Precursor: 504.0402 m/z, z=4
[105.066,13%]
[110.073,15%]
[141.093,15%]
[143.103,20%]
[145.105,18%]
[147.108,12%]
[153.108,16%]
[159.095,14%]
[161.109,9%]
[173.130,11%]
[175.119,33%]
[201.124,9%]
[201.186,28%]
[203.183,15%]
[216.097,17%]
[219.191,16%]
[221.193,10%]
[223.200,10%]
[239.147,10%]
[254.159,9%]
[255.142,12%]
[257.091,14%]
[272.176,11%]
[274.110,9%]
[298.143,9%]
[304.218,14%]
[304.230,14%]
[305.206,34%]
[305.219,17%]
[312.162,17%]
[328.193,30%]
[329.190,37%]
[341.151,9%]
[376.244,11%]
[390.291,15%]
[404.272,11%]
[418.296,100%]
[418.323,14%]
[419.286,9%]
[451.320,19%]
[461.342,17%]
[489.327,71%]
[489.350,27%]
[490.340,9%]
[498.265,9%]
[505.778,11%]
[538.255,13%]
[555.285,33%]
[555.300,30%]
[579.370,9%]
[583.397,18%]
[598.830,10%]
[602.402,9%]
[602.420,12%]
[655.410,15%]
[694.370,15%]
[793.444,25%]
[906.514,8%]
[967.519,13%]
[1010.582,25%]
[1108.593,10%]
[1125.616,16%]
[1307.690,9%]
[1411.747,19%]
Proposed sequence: (itraq8)-LALSQADSLVRPEGPR
Match confidence: 99%
Monoisotopic mass: 2012.1321 Da
Intensity explained: 47%
From protein: Translocase of inner mitochondrial membrane 29 (TIMM29, A0ABI8AM58)
Position in protein: 245-260
Taxon: Felis catus
Residues whose order the peaks leave open: S4-Q5, S8-R11, P12-E13
Assigned peaks: internal LS-28 at 173.13 | y1 at 175.12 | internal LS at 201.12 | internal SQ at 216.10 | y2-17 at 255.14 | y2 at 272.18 | y3-17 at 312.16 | y3 at 329.19 | b1 at 418.30 | a2 at 461.34 | b2 at 489.33 | y5-17 at 538.26 | y5 at 555.29 | y11^2 at 598.83 | b3 at 602.42 | y6-17 at 694.37 | y7-17 at 793.44 | y8-17 at 906.51 | y9 at 1010.58 | y10-17 at 1108.59 | y10 at 1125.62 | y12-17 at 1307.69 | y13 at 1411.75

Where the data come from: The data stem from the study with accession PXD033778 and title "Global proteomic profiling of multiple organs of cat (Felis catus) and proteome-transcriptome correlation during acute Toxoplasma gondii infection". The sample was prepared from Felis catus. Conditions of this sample: time: 7 days post-infection. The protease used was trypsin. The mass spectrometer was TripleTOF 5600.